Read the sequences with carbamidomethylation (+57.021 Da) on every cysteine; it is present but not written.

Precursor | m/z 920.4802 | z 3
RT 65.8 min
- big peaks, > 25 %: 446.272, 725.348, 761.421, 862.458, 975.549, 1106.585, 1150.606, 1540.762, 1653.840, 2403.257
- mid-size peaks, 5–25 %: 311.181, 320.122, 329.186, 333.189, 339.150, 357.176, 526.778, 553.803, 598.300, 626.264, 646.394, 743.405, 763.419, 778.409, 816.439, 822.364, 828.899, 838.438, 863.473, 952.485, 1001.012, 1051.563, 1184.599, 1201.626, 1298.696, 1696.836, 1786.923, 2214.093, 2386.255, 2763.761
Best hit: EAGVPDGVINVVFGDALMITDTVLASR [0.98]
Chemical formula: C121H199N31O40S
Monoisotopic mass: 2758.4211 Da
Error: -0.9 ppm
Intensity explained: 70%
Order not shown by the fragments: E1-V4, P5-V8, F13-A16, T22-V23, A25-R27
Peak annotations: y8 862.458, y9 975.549, y10 1106.585, b16 1540.762, y23 2403.257, b8 725.348, y7 761.421, y4 446.272, b12 1150.606, b17 1653.840, y23-NH3 2386.255, b9 838.438, b4 357.176, y10²⁺ 553.803, internal FGD 320.122, y7-H2O 743.405, y6 646.394, y3 333.189, b10 952.485

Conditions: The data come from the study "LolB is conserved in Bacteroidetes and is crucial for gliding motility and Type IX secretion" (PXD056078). The sample was obtained from Flavobacterium johnsoniae. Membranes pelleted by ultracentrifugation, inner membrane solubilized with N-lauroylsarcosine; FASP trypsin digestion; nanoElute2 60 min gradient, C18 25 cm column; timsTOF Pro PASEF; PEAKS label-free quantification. Digestion of the proteins employed trypsin. The instrument in this experiment was timsTOF Pro.